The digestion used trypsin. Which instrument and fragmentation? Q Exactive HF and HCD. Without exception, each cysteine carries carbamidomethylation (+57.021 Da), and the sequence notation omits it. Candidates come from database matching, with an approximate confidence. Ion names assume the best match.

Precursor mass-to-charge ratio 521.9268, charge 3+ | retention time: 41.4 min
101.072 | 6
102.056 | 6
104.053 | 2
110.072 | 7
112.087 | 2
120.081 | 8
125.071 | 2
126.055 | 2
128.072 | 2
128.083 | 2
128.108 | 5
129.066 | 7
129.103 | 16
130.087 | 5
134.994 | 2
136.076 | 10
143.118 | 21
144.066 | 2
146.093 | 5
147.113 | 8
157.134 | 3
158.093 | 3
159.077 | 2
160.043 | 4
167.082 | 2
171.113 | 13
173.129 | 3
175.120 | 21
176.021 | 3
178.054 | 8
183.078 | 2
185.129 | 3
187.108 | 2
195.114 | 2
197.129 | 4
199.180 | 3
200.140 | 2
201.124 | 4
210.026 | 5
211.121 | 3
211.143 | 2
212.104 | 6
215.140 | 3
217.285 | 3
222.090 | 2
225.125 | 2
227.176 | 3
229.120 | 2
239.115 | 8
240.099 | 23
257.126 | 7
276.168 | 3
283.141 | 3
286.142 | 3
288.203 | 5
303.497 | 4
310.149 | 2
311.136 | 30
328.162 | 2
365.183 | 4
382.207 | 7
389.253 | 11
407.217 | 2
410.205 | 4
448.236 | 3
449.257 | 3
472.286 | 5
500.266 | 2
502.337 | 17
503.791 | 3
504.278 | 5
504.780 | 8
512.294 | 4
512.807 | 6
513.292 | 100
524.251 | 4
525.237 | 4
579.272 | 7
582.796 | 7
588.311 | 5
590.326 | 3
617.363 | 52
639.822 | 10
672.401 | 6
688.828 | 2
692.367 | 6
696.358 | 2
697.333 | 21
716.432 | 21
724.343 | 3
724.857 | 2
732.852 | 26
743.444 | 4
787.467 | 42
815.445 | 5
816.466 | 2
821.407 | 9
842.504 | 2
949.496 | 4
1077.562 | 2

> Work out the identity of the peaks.
175.12 y1+ | 288.20 y2+ | 448.24 y3+ | 579.27 y4+ | 692.37 y5+ | 821.41 y6+ | 949.50 y7+ | 1077.56 y9+ | 582.80 y10++ | 639.82 y11++ | 697.33 y12++ | 732.85 y13++ | 171.11 b2+ | 286.14 b3+ | 158.09 y1-NH3+ | 688.83 y12-NH3++ | 724.34 y13-NH3++ | 143.12 a2+ | 102.06 immonium E | 104.05 immonium M | 112.09 immonium R-NH3

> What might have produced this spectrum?
VADNSGAKELMCIR - 99%
Another precursor seems to contribute: QQAVDITIR, charge 2, m/z 522.30; its peaks: 257.13 b2+ | 328.16 b3+ | 389.25 y3+ | 502.34 y4+ | 617.36 y5+ | 716.43 y6+ | 787.47 y7+